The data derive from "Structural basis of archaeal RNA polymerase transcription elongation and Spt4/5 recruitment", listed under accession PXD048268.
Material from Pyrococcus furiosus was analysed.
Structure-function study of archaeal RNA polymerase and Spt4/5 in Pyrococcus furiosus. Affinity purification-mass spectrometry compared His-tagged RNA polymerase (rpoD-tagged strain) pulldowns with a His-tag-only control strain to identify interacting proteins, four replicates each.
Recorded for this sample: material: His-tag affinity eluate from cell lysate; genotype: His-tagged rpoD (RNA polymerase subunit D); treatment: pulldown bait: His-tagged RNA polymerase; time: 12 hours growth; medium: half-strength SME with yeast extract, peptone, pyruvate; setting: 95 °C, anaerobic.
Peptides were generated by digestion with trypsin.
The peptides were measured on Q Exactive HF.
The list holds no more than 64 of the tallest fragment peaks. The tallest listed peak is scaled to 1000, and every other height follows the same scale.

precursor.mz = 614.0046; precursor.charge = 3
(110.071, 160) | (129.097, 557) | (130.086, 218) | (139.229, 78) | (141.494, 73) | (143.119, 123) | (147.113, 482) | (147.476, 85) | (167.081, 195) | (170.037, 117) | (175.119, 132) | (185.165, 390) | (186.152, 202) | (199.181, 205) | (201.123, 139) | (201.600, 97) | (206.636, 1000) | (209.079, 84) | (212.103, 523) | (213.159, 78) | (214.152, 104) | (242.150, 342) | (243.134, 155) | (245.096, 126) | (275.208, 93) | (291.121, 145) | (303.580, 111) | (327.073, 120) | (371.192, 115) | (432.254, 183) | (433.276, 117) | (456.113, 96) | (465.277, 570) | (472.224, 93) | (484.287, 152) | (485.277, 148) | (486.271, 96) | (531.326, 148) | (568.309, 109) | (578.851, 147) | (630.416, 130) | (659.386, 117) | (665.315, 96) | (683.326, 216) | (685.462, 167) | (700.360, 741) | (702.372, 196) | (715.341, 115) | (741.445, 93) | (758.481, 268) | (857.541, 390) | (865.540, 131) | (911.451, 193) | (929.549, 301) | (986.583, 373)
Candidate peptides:
1. KGEGLTNPNPM[Oxidation]VGAVLVK - fairly high, 90%
Mods: oxidation on M11; Formula: C80H138N22O25S; Calculated mass: 1838.9924 Da; Error: -0.2 ppm; Intensity explained: 29%; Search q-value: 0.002; Protein's organism: Pyrococcus furiosus; Order not fixed by the main ion series: K1-L5, T6-N7, P8-N9, P10-M11, V12-V17
Identified fragments: 700.360 b7; 465.277 y9++; 147.113 y1; 929.549 y9; 130.086 y1-NH3; 683.326 b7-NH3; 911.451 b9; 685.462 y7; 485.277 b5; 433.276 y9-CH4SO++; 568.309 b6-H2O; 472.224 PM[Oxidation]VGA internal
Probable second peptide in the scan: AGIEVQILEKK (2+), giving 242.150 b3; 275.208 y2; 371.192 b4; 630.416 y5; 857.541 y7; 986.583 y8